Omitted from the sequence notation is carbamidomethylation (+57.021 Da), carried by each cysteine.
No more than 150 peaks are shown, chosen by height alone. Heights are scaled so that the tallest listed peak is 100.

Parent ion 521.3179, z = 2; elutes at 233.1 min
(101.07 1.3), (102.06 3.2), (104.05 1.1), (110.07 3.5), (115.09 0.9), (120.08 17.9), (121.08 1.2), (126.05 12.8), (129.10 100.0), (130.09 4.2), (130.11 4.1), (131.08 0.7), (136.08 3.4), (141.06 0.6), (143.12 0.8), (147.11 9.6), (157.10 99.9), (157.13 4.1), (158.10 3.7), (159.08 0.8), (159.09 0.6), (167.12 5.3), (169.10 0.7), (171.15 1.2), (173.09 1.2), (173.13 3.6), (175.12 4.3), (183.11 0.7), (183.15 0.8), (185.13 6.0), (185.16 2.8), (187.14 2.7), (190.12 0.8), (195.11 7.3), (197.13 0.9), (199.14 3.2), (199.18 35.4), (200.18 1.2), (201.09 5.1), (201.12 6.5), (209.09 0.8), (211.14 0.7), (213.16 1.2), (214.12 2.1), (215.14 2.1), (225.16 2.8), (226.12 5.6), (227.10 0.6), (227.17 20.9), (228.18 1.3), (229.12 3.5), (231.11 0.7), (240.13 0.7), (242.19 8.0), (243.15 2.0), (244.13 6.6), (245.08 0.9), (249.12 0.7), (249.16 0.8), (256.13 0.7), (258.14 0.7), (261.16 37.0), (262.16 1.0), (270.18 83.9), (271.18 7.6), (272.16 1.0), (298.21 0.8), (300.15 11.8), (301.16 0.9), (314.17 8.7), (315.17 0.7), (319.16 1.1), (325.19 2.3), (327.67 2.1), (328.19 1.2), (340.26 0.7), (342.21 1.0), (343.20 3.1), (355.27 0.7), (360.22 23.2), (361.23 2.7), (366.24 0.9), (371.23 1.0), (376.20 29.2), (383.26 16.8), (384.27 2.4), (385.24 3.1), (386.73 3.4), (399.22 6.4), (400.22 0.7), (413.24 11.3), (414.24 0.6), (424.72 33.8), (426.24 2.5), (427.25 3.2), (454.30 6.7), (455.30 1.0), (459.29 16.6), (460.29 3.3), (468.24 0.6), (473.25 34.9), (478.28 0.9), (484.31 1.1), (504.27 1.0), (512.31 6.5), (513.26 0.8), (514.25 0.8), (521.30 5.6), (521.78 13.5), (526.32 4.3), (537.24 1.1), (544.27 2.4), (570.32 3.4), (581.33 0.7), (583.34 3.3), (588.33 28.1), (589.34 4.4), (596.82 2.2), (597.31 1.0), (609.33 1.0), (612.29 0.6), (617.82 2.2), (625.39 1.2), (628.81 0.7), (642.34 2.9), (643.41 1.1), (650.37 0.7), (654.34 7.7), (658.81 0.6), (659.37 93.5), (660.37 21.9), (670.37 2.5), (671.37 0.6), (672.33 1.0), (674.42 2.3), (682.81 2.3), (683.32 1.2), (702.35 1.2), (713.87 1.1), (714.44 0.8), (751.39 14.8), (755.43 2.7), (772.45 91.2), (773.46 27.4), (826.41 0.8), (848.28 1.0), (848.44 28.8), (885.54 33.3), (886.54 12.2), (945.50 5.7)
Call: (+43.01)-IIIAEVVNK
How sure: confident, 99%
Modifications: carbamylation on the N-terminus
Calculated monoisotopic mass: 1040.6230 Da
Precursor error: -1.7 ppm
Matched intensity: 74%
Cleavages seen: 8 of 8
Protein match: Unconventional myosin-Ib (MYO1B, O43795)
Residues: 987-995
Species: Homo sapiens
Precursor neutral mass: 1040.621 Da
Order not fixed by the main ion series: none
Peak annotations: a1 at 129.10; b1 at 157.10; y6 at 659.37; y7 at 772.45; b2 at 270.18; y2 at 261.16; internal-II-CO at 199.18; y8 at 885.54; y5 at 588.33; y7 iso1 at 773.46; y3 at 360.22; y6 iso1 at 660.37; internal-II at 227.17; b3 at 383.26; y4 at 459.29; y8 iso1 at 886.54; internal-AEV at 300.15; internal-IAEV at 413.24; y1 at 147.11; internal-IAE at 314.17; a2 at 242.19; b2 iso1 at 271.18; b4 at 454.30; y2-NH3 at 244.13; precursor-H2O²⁺ at 512.31; internal-EV-CO at 201.12; internal-AEVV at 399.22; internal-IA at 185.13; internal-AE at 201.09; y5 iso1 at 589.34; y1-NH3 at 130.09; internal-IA-CO at 157.13; a1 iso1 at 130.11; b1 iso1 at 158.10; internal-EV at 229.12; y7²⁺ at 386.73; y5-H2O at 570.32; b5 at 583.34; y4 iso1 at 460.29; internal-VV at 199.14; Imm-E at 102.06; internal-IIAE at 427.25; y3-NH3 at 343.20; y6-NH3 at 642.34; y7-NH3 at 755.43; y3 iso1 at 361.23; b3 iso1 at 384.27; internal-VN at 214.12; y2-H2O at 243.15; internal-II iso1 at 228.18; internal-AE-CO at 173.09; internal-II-CO iso1 at 200.18; internal-EVV at 328.19; internal-VV-CO at 171.15; y3-H2O at 342.21; y2 iso1 at 262.16; b4 iso1 at 455.30; internal-AEV iso1 at 301.16; internal-IIA at 298.21; internal-IAE iso1 at 315.17; internal-AEVV iso1 at 400.22; a3 at 355.27; internal-IAEV iso1 at 414.24

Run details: organism=Homo sapiens. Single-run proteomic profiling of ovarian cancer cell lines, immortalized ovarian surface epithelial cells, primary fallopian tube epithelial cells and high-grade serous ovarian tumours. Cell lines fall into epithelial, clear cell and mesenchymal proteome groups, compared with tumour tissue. Sample conditions: material: cell line; strain: 59M. The enzyme used for digestion was trypsin. Tandem mass spectra were obtained by HCD.